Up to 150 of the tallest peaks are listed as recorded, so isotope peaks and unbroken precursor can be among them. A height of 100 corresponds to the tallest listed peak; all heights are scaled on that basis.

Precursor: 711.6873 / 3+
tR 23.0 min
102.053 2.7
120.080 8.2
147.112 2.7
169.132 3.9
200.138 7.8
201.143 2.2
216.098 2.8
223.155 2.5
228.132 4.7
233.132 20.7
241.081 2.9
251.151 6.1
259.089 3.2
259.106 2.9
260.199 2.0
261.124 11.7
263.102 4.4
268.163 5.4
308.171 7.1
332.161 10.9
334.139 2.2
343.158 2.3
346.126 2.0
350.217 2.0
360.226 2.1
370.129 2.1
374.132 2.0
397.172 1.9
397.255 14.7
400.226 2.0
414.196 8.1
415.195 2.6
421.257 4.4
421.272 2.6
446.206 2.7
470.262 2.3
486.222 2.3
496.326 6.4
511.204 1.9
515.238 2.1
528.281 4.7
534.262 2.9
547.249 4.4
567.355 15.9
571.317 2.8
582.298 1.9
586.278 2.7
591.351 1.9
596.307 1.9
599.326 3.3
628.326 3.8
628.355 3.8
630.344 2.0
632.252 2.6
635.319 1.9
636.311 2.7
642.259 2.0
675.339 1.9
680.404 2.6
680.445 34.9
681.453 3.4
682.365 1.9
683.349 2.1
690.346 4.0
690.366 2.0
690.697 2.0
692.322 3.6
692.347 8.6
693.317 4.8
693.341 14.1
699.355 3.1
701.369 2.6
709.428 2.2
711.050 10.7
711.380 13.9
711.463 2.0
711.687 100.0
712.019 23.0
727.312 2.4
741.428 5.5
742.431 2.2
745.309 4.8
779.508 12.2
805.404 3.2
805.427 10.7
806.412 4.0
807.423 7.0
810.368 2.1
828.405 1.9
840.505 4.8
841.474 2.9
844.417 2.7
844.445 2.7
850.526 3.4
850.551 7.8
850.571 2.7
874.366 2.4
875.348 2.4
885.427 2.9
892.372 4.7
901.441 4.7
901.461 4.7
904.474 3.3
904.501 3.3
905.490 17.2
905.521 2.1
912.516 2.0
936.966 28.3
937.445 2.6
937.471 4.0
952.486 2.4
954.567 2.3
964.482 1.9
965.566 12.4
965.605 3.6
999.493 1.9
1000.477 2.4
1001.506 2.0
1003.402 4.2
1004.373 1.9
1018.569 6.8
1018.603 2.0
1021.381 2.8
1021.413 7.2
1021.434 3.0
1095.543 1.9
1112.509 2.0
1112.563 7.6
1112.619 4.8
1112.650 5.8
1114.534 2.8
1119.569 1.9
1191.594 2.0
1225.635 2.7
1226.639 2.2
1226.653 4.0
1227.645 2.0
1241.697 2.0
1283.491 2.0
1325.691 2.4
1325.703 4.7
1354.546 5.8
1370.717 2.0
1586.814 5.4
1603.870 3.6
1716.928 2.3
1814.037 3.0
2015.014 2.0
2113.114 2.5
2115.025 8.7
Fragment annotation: 147.112 y1, 260.199 y2, 397.255 y3, 496.326 y4, 567.355 y5, 680.445 y6, 779.508 y7, 850.551 y8, 965.566 y9, 1112.650 y10, 1241.697 y11, 1370.717 y12, 1586.814 y14, 844.417 y15^2, 901.461 y16^2, 936.966 y17^2, 261.124 b2, 332.161 b3, 446.206 b4, 547.249 b5, 892.372 b8, 1021.413 b9, 1283.491 b11, 1354.546 b12, 937.445 b17^2, 268.163 b3-CH4SO, 745.309 b7-H2O, 874.366 b8-H2O, 875.348 b8-NH3, 1003.402 b9-H2O, 1004.373 b9-NH3, 233.132 a2, 690.346 parent-CH4SO^3, 711.687 parent^3, 216.098 int(NT), 223.155 int(HL-CO), 241.081 int(EE-H2O), 251.151 int(HL), 259.089 int(EE), 263.102 int(FD), 308.171 int(AVH), 334.139 int(FDA), 346.126 int(SEE), 350.217 int(VHL), 421.257 int(IAVH), 102.053 immonium E, 120.080 immonium F, 681.453 y6 isotope, 712.019 parent^3 isotope, 937.471 y17^2 isotope
First choice: M[Oxidation]IANTSEEEFDAVIAVHLK, probability 99%
Molecular formula: C93H149N23O32S
Precursor error: -2.8 ppm
Intensity explained: 55%
Cleavages seen: 16 of 18
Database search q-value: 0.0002
Residues the ladder does not order: M1-I2, S6-E7
Looks chimeric with: NIDALATDGQLIVIGM[Oxidation]QGGVK (3+, m/z 710.38): 228.132 b2, 343.158 b3, 360.226 y4, 414.196 b4, 635.319 y6, 692.347 y7, 699.355 b7, 805.427 y8, 904.501 y9, 1112.563 b11, 1225.635 b12

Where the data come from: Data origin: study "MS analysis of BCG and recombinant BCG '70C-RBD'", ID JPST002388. Recorded for this sample: organism: Mycobacterium bovis BCG; medium: Sauton medium; extract: SDS-PAGE gel band, in-gel trypsin digest. Digestion of the proteins employed trypsin. The instrument was TripleTOF 5600.